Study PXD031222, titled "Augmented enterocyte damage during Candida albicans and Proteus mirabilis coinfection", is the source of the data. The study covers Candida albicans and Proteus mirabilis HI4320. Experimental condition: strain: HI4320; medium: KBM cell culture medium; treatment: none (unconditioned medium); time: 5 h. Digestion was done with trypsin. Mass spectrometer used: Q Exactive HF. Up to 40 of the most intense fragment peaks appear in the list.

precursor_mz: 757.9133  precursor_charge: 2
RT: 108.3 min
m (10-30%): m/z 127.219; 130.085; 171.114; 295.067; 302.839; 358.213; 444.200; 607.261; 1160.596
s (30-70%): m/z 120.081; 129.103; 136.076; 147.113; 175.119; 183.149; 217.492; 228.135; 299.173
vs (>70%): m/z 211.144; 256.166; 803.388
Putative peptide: AAIVPLFPVYC[Carbamidomethyl]HK
Assignment confidence: very high, 99%
Chemical formula: C73H111N17O16S
Precursor mass error: +0.3 ppm
Ion assignments: [(120.081, "immonium F"), (129.103, "y1-H2O"), (130.085, "y1-NH3"), (136.076, "immonium Y"), (147.113, "y1"), (183.149, "internal-PL-CO"), (211.144, "internal-PL"), (256.166, "b3"), (358.213, "internal-PLF"), (444.200, "y3"), (607.261, "y4"), (803.388, "y6"), (1160.596, "y9")]